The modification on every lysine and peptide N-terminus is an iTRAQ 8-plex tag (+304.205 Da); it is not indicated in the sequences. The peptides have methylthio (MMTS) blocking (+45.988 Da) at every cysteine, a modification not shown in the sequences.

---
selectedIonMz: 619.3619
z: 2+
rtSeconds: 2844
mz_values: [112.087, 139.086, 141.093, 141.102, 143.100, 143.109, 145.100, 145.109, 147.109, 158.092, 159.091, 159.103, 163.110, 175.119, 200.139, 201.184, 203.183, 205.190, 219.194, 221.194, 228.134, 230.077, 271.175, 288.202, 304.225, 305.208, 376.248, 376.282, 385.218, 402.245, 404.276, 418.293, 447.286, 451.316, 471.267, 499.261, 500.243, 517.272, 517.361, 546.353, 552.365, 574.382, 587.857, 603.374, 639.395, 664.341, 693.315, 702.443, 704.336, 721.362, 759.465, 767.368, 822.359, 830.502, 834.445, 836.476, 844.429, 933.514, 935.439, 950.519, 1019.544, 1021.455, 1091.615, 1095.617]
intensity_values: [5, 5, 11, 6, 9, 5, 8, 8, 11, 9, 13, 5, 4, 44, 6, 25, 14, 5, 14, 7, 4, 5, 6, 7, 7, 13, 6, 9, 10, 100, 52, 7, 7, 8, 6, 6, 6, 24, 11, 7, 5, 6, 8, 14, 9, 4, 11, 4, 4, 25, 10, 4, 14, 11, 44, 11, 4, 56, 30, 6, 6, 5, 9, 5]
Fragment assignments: y3 at 402.25; b1 at 404.28; y1 at 175.12; y7 at 834.45; y6 at 721.36; y4 at 517.27; b5 at 836.48; b2 at 517.36; y3-NH3 at 385.22; a1 at 376.28; y1-NH3 at 158.09; y2 at 288.20; b3 at 574.38; internal NL-CO at 200.14; y4-NH3 at 500.24; y2-NH3 at 271.18; b6 at 950.52; y4-H2O at 499.26; internal DN at 230.08; Imm-R-NH3 at 112.09; y5 at 664.34; internal NL at 228.13; y6-NH3 at 704.34
Assignment: VIGFDNLR (high)
Molecular formula: C49[13C]7H92N15[15N]O15; Precursor mass error: -3.3 ppm; Share of listed intensity explained: 49%; Bond coverage: 7 of 7; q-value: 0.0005; Neutral mass: 1236.709 Da

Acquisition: The sample originates from Triticum aestivum. Sample conditions: strain: near-isogenic line pair qDSI.4B.1-8; material: flag leaf; time: 7 days after anthesis; fraction: 8. The proteins were cleaved with trypsin. The instrument was Q Exactive HF.